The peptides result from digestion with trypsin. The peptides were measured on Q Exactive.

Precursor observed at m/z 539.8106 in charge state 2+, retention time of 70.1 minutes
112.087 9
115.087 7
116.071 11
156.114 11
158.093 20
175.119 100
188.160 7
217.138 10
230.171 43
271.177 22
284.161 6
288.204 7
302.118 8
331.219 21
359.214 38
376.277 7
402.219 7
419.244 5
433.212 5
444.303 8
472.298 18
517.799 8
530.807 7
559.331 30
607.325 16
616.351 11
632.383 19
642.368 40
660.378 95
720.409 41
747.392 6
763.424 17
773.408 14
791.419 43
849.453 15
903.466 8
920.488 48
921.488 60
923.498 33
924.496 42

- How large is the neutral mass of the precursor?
  Subtract 1.00728 from the m/z and multiply the result by 2: 1077.607 Da.

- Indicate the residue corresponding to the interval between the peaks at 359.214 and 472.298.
  Taking the difference yields 113.084, in agreement with leucine or isoleucine (L/I), residue mass 113.084.

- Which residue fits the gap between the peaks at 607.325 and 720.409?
  The observed gap, 113.084, agrees with the residue mass of leucine or isoleucine (L/I), 113.084.

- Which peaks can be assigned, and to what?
  175.119 y1 | 660.378 b4 | 230.171 intact tag | 791.419 b5 | 720.409 y6 | 642.368 b4-H2O | 359.214 b1 | 559.331 b3 | 271.177 y2-NH3 | 331.219 a1 | 158.093 y1-NH3 | 632.383 a4 | 472.298 b2 | 763.424 a5 | 607.325 y5 | 773.408 b5-H2O | 112.087 imm(R-NH3) | 444.303 a2 | 402.219 y3-NH3 | 530.807 prec-H2O++ | 288.204 y2 | 433.212 int ISTM | 419.244 y3

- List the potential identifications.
  (tmt)-EISTMIR
Estimated probability: 0.99

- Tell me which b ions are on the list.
  b1, b2, b3, b4 and b5.

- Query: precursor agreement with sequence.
  The theoretical m/z is 539.8100, which gives an error of +1.0 ppm.

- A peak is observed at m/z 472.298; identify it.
  m/z 472.298, ion b2, the first 2 residues (EI), charge 1+.